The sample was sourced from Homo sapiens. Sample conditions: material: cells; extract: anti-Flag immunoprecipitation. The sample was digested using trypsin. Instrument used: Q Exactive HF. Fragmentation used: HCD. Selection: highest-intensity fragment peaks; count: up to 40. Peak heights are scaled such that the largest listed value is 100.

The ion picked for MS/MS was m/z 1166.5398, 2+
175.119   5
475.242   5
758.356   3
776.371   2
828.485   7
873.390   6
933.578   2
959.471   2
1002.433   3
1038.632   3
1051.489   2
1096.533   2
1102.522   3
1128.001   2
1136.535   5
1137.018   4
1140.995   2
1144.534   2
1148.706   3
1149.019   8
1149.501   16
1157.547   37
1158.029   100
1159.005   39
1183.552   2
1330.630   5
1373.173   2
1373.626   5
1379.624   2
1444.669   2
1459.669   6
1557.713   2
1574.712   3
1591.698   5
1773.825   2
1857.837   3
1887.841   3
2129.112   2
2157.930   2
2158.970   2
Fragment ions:
175.119	y1
475.242	y3
758.356	b5
873.390	b6
959.471	y7
1002.433	b7
1096.533	y8
1102.522	y16++
1149.501	b8
1157.547	prec-H2O++
1158.029	prec-NH3++
1183.552	y9
1330.630	y10
1459.669	y11
1574.712	y12
1857.837	b14
2157.930	b16
Shortlist:
1. QFYYRDEFSHQVQEWNR (prob. 99%)
Formula: C106H142N30O31
Theoretical neutral mass: 2331.0457 Da
Matched intensity: 65%
Cleavages seen: 9 of 16
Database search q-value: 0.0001
Neutral mass: 2331.065 Da
Stretches of unproven order: F2-R5, Q11-E14, W15-N16